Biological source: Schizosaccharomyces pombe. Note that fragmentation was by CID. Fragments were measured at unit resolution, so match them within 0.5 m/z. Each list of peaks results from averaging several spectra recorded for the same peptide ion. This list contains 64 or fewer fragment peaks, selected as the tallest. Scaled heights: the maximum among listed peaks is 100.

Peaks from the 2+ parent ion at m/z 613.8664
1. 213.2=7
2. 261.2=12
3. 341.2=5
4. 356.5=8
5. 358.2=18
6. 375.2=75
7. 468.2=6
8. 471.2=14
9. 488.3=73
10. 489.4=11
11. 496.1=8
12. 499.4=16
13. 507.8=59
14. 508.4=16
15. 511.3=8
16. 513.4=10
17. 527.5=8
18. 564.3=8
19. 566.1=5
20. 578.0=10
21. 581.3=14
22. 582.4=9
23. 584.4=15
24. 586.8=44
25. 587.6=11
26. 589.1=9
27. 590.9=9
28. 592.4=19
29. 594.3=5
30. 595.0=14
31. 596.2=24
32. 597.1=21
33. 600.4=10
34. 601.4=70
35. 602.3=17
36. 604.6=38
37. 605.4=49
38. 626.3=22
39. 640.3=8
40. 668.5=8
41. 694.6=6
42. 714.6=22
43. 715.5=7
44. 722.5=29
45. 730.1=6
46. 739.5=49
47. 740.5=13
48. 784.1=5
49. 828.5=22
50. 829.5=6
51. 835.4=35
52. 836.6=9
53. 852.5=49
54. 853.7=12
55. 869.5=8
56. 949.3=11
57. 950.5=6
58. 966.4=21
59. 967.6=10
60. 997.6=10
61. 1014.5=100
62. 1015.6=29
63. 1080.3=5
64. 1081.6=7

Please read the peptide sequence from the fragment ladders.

Precursor: m/z 613.8664; charge: 2+; neutral mass: 1225.718 Da.

y series read C-terminus first; origin at water plus a proton (19.018):
y2 261.2: +242.2 = a gap (could be E + L/I, or K/Q + N, in either order)
y3 375.2: +114.0 = N
y4 488.3: +113.1 = L/I
y5 601.4: +113.1 = L/I
y6 714.6: +113.2 = L/I
y7 828.5: +113.9 = N
y8 1014.5: +186.0 = W
Interval from the last y ion to the full peptide (MH+): 212.2 = a gap (could be D + P, or L/I + V, in either order)

b series read N-terminus first; origin at a proton (1.007):
b2 213.2: +212.2 = a gap (could be D + P, or L/I + V, in either order)
b4 513.4: +300.2 = a gap (could be H + Y, or N + W, in either order)
b5 626.3: +112.9 = L/I
b6 739.5: +113.2 = L/I
b7 852.5: +113.0 = L/I
Delta (MH+ - H2O - last b): 356.2 = a gap, left open

Partial sequence: <gap 212.2>WNLLLN<gap 242.2>. Read L as L or I.

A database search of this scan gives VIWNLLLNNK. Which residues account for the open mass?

VI weighs 212.152, for the gap of 212.2.
NK weighs 242.138, for the gap of 242.2.
The whole peptide comes to 1225.718 Da, against 1225.718 measured.

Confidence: secure
Assigned peaks: y2 at 261.2 | y3 at 375.2 | y4 at 488.3 | y5 at 601.4 | y6 at 714.6 | y7 at 828.5 | y8 at 1014.5 | y8++ at 507.8 | y9++ at 564.3 | b2 at 213.2 | b4 at 513.4 | b5 at 626.3 | b6 at 739.5 | b7 at 852.5 | y8-NH3 at 997.6 | b6-NH3 at 722.5 | y3-NH3 or y6++ at 358.2 | precursor-H2O++ at 604.6 | y4 isotope at 489.4 | y5 isotope at 602.3 | y6 isotope at 715.5 | b6 isotope at 740.5 | y7 isotope at 829.5 | y8 isotope at 1015.6